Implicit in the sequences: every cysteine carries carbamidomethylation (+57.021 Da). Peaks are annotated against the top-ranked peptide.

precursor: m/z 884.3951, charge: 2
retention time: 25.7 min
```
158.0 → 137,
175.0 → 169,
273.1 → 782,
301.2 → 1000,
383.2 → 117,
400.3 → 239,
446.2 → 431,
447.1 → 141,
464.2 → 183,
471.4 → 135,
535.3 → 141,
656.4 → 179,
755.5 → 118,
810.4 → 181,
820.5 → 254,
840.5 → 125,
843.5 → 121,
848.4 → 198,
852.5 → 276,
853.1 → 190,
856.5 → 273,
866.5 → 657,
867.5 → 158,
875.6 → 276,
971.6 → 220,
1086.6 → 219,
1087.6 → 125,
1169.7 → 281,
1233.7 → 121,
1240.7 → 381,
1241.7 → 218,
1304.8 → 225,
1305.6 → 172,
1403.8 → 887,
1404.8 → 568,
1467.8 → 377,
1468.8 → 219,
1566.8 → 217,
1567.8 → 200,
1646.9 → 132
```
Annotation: 175.0 y1 | 273.1 a2 | 301.2 b2 | 400.3 y3 | 446.2 b3-H2O | 447.1 b3-H2O 13C | 464.2 b3 | 471.4 y4 | 535.3 b4 | 656.4 y6 | 755.5 y7 | 856.5 y8 | 875.6 precursor-H2O^2 | 971.6 y9 | 1086.6 y10 | 1087.6 y10 13C | 1233.7 y11 | 1304.8 y12 | 1305.6 y12 13C | 1467.8 y13 | 1468.8 y13 13C
Rank 1: HYYAM[Oxidation]DDTVANAPQR - very strong
Molecular formula: C75H110N22O26S
Calculated mass: 1766.7682 Da
Precursor mass error: +4.2 ppm
Backbone bonds with an ion: 11 of 14
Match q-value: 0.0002
Source protein: Flagellar attachment zone protein 1 conserved domain-containing protein (TB927.1.4310, Q4GYE7)
Measured neutral mass: 1766.776 Da
Residues the ladder does not order: H1-Y2, A10-N11, P13-Q14

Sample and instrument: Organism: Trypanosoma brucei. Conditions of this sample: strain: procyclic form 29-13; material: mitochondrial extract; extract: streptavidin pulldown of biotinylated proteins; genotype: RESC8-TurboID, RESC14 RNAi. The protein sample was treated with trypsin for digestion. Mass spectrometer: Orbitrap Fusion Lumos. Fragmentation method: HCD. Low-resolution MS/MS; allow 0.5 m/z on fragment masses.